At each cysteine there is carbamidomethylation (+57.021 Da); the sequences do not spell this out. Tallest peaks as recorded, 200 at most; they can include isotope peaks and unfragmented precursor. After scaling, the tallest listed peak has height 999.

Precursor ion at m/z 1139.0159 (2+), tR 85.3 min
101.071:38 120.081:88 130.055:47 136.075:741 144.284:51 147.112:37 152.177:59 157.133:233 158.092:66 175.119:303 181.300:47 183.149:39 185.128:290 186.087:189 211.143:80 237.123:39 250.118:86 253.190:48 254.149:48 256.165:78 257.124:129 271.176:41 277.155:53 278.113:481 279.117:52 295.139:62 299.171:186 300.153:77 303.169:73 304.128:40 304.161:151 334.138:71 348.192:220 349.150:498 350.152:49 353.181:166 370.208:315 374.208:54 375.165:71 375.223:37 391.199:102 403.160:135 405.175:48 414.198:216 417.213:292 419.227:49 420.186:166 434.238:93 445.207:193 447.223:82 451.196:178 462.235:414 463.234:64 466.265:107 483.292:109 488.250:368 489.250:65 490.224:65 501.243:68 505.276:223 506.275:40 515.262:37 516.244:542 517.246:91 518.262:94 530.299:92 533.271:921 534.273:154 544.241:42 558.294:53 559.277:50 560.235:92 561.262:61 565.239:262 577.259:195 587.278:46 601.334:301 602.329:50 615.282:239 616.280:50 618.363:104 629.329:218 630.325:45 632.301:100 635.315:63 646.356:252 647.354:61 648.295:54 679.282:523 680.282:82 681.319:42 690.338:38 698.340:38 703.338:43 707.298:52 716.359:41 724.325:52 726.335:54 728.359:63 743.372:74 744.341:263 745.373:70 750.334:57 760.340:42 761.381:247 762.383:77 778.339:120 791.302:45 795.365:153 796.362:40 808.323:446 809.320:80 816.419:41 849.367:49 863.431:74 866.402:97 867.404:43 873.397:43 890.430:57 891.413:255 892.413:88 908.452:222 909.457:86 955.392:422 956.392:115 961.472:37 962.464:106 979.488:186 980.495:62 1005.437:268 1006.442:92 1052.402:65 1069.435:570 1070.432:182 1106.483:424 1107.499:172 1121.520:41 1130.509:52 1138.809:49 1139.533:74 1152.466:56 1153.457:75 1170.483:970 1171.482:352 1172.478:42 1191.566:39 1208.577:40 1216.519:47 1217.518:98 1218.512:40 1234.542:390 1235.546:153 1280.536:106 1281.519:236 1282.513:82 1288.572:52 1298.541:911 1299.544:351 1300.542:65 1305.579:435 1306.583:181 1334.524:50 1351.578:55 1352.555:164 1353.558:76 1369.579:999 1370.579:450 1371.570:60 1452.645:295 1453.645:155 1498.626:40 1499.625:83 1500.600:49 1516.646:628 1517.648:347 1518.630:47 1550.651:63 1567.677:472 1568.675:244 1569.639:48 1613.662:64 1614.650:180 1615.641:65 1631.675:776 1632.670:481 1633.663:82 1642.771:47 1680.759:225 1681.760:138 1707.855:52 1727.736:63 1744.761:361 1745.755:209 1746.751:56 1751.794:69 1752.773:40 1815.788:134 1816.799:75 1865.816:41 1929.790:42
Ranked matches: {"ALYNALDFAQTNFENNM[Oxidation]ER": "confident"}
Calculated monoisotopic mass: 2276.0168 Da
Precursor mass error: +0.2 ppm
Intensity explained: 77%
Bond coverage: 17 of 18
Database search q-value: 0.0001
From protein: Importin N-terminal domain-containing protein (AXG93_369s1380, A0A176VSM4)
Protein's organism: Marchantia polymorpha
Measured neutral mass: 2276.017 Da
Assigned peaks:
mz,ion
1369.579,y11
1170.483,y9
533.271,b5
1298.541,y10
1631.675,y13
136.075,imm(Y)
1516.646,y12
1069.435,y8
516.244,b5-NH3
679.282,y5
349.150,internal YNA
1632.670,y13 13C
278.113,internal YN
1567.677,y13-CH4SO
1370.579,y11 13C
808.323,y6
1305.579,y11-CH4SO
1106.483,y9-CH4SO
955.392,y7
462.235,b4
1234.542,y10-CH4SO
1744.761,y14
1171.482,y9 13C
1299.544,y10 13C
1517.648,y12 13C
175.119,y1
1452.645,y12-CH4SO
185.128,b2
1005.437,y8-CH4SO
565.239,y4
646.356,b6
761.381,b7
1568.675,y13-CH4SO 13C
615.282,y5-CH4SO
1281.519,y10-NH3
157.133,a2
1680.759,y14-CH4SO
505.276,a5
908.452,b8
348.192,b3
629.329,b6-NH3
414.198,internal NALD
1745.755,y14 13C
445.207,b4-NH3
186.087,internal NA
979.488,b9
299.171,internal NAL
1070.432,y8 13C
1306.583,y11-CH4SO 13C
1614.650,y13-NH3
451.196,y3
1352.555,y11-NH3
1453.645,y12-CH4SO 13C
534.273,b5 13C
1235.546,y10-CH4SO 13C
304.161,y2
1681.760,y14-CH4SO 13C
1815.788,y15
956.392,y7 13C
1280.536,y10-H2O
962.464,b9-NH3
618.363,a6
391.199,internal LYN
434.238,a4
1006.442,y8-CH4SO 13C
517.246,b5-NH3 13C
120.081,imm(F)
909.457,b8 13C
250.118,internal YN-CO
1499.625,y12-NH3
680.282,y5 13C
1282.513,y10-NH3 13C
1633.663,y13 13C2
447.223,internal ALDF
809.320,y6 13C
300.153,internal ALD
762.383,b7 13C
1353.558,y11-NH3 13C
1153.457,y9-NH3
1816.799,y15 13C
743.372,b7-H2O
334.138,internal DFA
1751.794,y15-CH4SO
501.243,y4-CH4SO
158.092,y1-NH3
1615.641,y13-NH3 13C
1300.542,y10 13C2
1052.402,y8-NH3
1613.662,y13-H2O
463.234,b4 13C
1727.736,y14-NH3
980.495,b9 13C
647.354,b6 13C
1152.466,y9-H2O
1746.751,y14 13C2
1351.578,y11-H2O
277.155,internal LY
1130.509,precursor-NH3++
279.117,internal YN 13C
616.280,y5-CH4SO 13C
350.152,internal YNA 13C
791.302,y6-NH3
1172.478,y9 13C2
506.275,a5 13C
1498.626,y12-H2O
1191.566,b11-NH3
101.071,imm(Q)
515.262,b5-H2O
961.472,b9-H2O

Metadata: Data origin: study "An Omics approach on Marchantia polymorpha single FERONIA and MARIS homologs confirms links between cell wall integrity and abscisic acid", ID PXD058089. Derived from Marchantia polymorpha. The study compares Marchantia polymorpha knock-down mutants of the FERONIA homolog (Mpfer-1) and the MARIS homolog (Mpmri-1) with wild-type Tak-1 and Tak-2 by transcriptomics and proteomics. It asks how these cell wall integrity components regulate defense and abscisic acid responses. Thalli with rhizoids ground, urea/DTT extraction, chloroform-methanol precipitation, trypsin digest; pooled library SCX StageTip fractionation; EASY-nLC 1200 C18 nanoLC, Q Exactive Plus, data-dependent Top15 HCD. Experimental condition: run type: fraction series; material: thallus with rhizoids; pooled conditions: Tak-1, Tak-2, Mpfer-1, Mpmri-1; extract: strong cation exchange fractionation; fraction: SCX fraction 7. Digestion of the proteins employed trypsin. Peptides were fragmented with HCD and the spectra were recorded on Q Exactive Plus.